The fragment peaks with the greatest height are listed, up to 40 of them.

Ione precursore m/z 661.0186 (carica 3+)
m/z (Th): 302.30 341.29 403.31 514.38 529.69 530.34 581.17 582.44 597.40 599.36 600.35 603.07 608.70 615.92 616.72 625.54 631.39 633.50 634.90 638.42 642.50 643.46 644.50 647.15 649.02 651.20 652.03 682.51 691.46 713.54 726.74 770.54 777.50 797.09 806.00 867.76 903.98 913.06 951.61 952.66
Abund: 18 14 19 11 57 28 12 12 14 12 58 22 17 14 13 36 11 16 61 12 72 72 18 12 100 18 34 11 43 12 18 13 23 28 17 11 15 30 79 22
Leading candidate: GVTLAQASSK(+8)DSDIATTATK(+8) (prob. 90%)
Mods: a heavy SILAC label on K10 and a heavy SILAC label on K20
Chemical formula: C69[13C]12H141N19[15N]4O33
Calculated monoisotopic mass: 1980.0346 Da
Error: -0.3 ppm
Explained intensity: 41%
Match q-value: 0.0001
Organism: Staphylococcus aureus
Order not fixed by the main ion series: T3-L4, Q6-K10, D11-D13, A15-T16, T17-K20
Ion assignments:
- y6-H2O, 582.44
- y6, 600.35
- b13++, 634.90
- y19+++, 642.50
- b14-H2O++, 682.51
- b14++, 691.46
- y7, 713.54
- y15++, 770.54
- b16++, 777.50
- y16++, 806.00
- y18++, 913.06
- b10, 951.61
- b10 13C, 952.66

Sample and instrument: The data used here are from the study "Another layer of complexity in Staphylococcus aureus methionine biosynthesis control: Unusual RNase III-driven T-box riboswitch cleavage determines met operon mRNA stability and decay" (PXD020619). Organism: Staphylococcus aureus subsp. aureus str. Newman. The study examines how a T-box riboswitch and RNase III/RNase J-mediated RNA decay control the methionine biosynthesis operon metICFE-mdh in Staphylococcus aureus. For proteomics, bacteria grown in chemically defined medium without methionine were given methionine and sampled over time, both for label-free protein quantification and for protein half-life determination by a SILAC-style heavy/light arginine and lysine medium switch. Proteolysis was carried out with trypsin. The technique used to fragment the peptides was CID. MS2 resolution: low (0.5 m/z tolerance).